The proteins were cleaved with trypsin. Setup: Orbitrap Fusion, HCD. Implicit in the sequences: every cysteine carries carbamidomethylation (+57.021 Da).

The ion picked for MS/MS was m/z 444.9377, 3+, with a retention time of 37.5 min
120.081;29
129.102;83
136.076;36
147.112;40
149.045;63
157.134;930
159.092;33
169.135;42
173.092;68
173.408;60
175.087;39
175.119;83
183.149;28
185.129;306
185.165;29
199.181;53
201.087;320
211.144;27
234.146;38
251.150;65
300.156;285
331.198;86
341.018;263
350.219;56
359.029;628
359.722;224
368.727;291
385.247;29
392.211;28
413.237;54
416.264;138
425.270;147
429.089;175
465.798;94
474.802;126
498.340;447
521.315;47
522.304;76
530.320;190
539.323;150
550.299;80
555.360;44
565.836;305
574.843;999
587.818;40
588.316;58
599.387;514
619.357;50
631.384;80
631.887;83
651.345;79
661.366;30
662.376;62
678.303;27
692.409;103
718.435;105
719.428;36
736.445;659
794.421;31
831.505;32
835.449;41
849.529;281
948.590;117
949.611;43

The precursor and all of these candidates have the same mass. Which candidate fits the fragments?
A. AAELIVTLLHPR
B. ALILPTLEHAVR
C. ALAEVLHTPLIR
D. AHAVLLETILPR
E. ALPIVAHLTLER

C fits best. Matches (b and y ions) = 6 for A, 6 for B, 13 for C, 4 for D and 4 for E.

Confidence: confident, 99%
Ion assignments: 157.134 [a2], 173.092 [int. AE-CO], 175.119 [y1], 183.149 [int. PL-CO], 185.129 [b2], 201.087 [int. AE], 211.144 [int. PL], 251.150 [int. LH], 300.156 [int. AEV], 350.219 [int. VLH], 359.722 [y6-H2O^2+], 368.727 [y6^2+], 413.237 [int. LAEV], 416.264 [y7-H2O^2+], 425.270 [y7^2+], 465.798 [y8-H2O^2+], 474.802 [y8^2+], 498.340 [y4], 530.320 [y9-H2O^2+], 539.323 [y9^2+], 565.836 [y10-H2O^2+], 574.843 [y10^2+], 599.387 [y5], 631.384 [y11^2+], 631.887 [y11^2+ 13C], 718.435 [y6-H2O], 736.445 [y6], 849.529 [y7], 948.590 [y8]